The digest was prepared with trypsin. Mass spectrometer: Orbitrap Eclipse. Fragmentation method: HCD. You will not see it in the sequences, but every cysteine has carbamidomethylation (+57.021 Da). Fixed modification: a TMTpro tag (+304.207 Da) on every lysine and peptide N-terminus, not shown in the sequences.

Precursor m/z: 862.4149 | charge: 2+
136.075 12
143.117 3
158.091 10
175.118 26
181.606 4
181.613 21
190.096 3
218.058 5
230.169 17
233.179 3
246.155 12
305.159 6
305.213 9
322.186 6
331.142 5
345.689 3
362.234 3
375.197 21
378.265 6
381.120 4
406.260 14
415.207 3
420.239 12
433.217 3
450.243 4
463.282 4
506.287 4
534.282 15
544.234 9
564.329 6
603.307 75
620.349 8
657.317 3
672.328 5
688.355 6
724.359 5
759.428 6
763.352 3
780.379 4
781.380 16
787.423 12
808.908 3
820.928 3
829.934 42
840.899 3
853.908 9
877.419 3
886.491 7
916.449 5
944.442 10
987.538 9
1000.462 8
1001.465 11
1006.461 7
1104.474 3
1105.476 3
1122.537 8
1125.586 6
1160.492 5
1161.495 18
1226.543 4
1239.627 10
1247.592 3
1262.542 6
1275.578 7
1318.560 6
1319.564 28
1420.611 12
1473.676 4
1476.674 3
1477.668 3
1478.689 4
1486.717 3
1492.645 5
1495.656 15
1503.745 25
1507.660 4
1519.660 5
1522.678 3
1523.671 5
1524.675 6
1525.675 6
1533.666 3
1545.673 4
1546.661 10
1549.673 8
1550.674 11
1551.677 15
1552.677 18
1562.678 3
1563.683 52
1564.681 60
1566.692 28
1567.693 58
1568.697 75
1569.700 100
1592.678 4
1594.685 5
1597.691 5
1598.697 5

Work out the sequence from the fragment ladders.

For precursor m/z 862.4149 and charge 2+: neutral mass 1722.815 Da.

y series, reading in from the C-terminus, initial value water plus a proton (19.018):
y1 175.118: +156.100 = R
y2 322.186: +147.068 = F
y3 450.243: +128.057 = Q
y5 620.349: +170.106 = a gap that fits A + V, or G + L/I (order open)
y6 780.379: +160.030 = C(+57.02)
y8 1000.462: +220.083 = a gap that fits G + Y (order open)
y9 1160.492: +160.030 = C(+57.02)
y11 1318.560: +158.068 = a gap that fits A + S, or G + T (order open)
Last y -> MH+ (whole peptide): 405.26 = T with the terminal +304.21

The b ladder begins at 1.007 (a proton) and is read from the N-terminus:
b1 406.260: +405.253 = T with the terminal +304.21
b2 463.282: +57.022 = G
b3 564.329: +101.047 = T
b4 724.359: +160.030 = C(+57.02)
b5 781.380: +57.021 = G
b6 944.442: +163.062 = Y
b7 1104.474: +160.032 = C(+57.02)
b8 1161.495: +57.021 = G

b 1161.495 plus y 450.243 differs from the neutral mass plus two protons by 113.09 = L/I

Record: peptide TGTCGYCGLQFR, matched; mass 1722.814 Da, calculated. The masses do not tell L from I, so that choice is not read from the ladders.

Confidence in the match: near certain, 99%
Identified fragments:
- 136.075: imm Y
- 158.091: y1-NH3
- 175.118: y1
- 305.159: y2-NH3
- 305.213: whole tag
- 322.186: y2
- 378.265: a1
- 406.260: b1
- 433.217: y3-NH3
- 450.243: y3
- 463.282: b2
- 564.329: b3
- 620.349: y5
- 724.359: b4
- 763.352: y6-NH3
- 780.379: y6
- 781.380: b5
- 916.449: a6
- 944.442: b6
- 1000.462: y8
- 1104.474: b7
- 1105.476: b7 13C
- 1160.492: y9
- 1161.495: b8
- 1318.560: y11